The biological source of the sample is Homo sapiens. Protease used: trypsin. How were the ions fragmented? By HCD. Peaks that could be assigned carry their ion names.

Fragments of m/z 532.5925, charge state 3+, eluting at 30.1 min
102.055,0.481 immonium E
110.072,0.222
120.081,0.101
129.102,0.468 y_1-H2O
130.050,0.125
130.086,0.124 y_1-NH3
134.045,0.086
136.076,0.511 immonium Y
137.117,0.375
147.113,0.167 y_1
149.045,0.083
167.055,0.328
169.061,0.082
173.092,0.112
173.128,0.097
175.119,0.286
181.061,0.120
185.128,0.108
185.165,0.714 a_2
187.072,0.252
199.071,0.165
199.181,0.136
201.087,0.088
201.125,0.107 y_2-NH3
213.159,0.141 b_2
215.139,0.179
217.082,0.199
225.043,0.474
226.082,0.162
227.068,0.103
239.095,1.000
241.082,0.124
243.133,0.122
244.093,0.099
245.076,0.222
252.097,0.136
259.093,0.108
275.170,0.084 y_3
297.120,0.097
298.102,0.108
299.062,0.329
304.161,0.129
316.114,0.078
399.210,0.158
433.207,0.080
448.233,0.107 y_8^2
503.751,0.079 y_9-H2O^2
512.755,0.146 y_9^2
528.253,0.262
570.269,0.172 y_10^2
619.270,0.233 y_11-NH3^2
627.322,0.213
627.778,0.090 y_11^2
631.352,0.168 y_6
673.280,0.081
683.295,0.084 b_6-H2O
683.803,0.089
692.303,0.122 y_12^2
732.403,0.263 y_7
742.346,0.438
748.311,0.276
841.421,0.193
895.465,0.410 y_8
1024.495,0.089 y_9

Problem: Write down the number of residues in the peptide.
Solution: 14 amino acid residues.

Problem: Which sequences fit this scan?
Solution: VIEDN[Deamidated]EYTAREGAK
Chance of being right: 99%